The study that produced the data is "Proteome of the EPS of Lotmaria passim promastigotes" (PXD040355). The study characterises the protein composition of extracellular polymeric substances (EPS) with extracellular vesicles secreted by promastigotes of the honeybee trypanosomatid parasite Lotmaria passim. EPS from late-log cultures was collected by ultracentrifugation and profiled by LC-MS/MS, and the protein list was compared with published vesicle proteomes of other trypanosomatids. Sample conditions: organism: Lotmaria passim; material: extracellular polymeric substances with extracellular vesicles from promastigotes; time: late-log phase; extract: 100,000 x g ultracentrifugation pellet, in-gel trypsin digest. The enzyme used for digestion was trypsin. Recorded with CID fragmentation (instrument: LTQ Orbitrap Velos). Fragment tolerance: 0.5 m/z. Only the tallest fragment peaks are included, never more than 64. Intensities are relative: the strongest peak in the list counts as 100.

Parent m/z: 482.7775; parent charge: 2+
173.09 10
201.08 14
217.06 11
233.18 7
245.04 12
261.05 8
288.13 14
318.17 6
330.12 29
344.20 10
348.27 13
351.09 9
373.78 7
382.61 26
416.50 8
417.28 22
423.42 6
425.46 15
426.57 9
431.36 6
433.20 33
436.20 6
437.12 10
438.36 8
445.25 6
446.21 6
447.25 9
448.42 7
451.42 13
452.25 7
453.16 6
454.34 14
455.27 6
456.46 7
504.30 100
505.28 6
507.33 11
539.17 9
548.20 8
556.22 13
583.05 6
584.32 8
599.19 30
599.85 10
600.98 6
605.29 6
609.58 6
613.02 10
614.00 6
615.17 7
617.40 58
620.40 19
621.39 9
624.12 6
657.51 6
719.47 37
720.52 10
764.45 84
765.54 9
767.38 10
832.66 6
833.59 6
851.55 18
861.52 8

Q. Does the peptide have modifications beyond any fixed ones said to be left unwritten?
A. Negative.

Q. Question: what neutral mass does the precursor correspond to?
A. The m/z less the proton mass (1.00728), all multiplied by 2, is 963.540 Da.

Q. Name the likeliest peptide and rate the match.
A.
  LSFISELR [0.99]

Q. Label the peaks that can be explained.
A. a2 = 173.09, b2 = 201.08, y2 = 288.13, b3-H2O = 330.12, b3 = 348.27, y3 = 417.28, y4 = 504.30, y4 isotope = 505.28, b5 = 548.20, y5 = 617.40, y6 = 764.45, y6 isotope = 765.54, y7-H2O = 833.59, y7 = 851.55